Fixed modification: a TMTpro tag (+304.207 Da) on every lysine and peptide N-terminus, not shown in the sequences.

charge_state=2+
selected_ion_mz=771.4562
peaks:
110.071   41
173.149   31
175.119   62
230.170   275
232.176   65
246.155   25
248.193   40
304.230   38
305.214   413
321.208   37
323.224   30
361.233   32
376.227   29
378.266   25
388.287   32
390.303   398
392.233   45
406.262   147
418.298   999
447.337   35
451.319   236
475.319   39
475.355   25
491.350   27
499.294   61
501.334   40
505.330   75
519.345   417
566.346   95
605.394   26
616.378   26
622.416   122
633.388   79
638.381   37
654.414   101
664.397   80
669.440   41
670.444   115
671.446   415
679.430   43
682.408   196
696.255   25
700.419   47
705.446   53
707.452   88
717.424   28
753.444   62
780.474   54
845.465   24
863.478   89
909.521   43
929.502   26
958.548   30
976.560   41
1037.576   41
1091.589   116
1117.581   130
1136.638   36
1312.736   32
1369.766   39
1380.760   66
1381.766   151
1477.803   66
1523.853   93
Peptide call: TVQETIDK
P(correct): 99%
Formula: C55[13C]14H118N12[15N]4O22
Monoisotopic mass: 1540.8958 Da
Explained intensity: 25%
Order not fixed by the main ion series: none
Matched peaks: {"451.319": "y1", "566.346": "y2", "679.430": "y3", "780.474": "y4", "909.521": "y5", "1037.576": "y6", "1136.638": "y7", "406.262": "b1", "505.330": "b2", "633.388": "b3", "863.478": "b5", "976.560": "b6", "1091.589": "b7", "845.465": "b5-H2O", "958.548": "b6-H2O", "378.266": "a1", "605.394": "a3", "305.214": "tag ion"}

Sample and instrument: Sample organism: Mus musculus. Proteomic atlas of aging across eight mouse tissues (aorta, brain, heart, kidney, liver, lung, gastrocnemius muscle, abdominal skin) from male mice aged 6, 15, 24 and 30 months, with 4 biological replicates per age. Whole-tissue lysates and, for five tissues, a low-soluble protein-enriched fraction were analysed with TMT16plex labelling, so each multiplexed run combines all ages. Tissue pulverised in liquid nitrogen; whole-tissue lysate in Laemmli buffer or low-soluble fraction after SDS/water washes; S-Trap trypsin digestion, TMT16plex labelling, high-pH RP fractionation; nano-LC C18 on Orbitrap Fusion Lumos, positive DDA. Recorded for this sample: strain: C57BL/6J; genotype: wild type; mixed in run: ages 6, 15, 24 and 30 months. Proteins were cut into peptides with trypsin. The peptides were measured on Orbitrap Fusion Lumos.